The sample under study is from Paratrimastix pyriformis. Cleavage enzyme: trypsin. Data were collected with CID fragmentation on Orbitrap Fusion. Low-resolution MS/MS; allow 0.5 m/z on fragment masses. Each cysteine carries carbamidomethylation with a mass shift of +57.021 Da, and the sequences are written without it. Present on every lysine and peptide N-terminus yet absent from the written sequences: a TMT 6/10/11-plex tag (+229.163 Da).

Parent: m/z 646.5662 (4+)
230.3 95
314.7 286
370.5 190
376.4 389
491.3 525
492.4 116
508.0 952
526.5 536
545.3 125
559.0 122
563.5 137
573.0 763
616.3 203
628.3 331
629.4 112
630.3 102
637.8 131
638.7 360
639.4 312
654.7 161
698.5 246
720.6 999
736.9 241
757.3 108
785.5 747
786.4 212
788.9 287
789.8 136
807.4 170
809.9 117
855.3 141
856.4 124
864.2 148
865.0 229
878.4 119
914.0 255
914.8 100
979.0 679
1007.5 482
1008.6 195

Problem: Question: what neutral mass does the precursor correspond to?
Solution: From (m/z − 1.00728) × 4 we get 2582.236 Da.

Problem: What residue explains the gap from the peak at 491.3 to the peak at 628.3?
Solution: Difference 137.0, in line with histidine (H) (residue mass 137.1).

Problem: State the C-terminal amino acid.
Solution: The residue is lysine (K).

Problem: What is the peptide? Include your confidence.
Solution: EEGVYAEHYFDTGVEHDK (0.99)

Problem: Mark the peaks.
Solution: 314.7 y3++ | 376.4 y1 | 491.3 y2 | 492.4 y2 isotope | 508.0 y7++ | 526.5 y11+++ | 545.3 b3 | 573.0 b8++ | 628.3 y3 | 629.4 y3 isotope | 638.7 y9++ | 654.7 b9++ | 698.5 b16+++ | 720.6 y10++ | 757.3 y4 | 785.5 b11++ | 788.9 y11++ | 807.4 b5 | 878.4 b6 | 914.0 b14++ | 1007.5 b7 | 1008.6 b7 isotope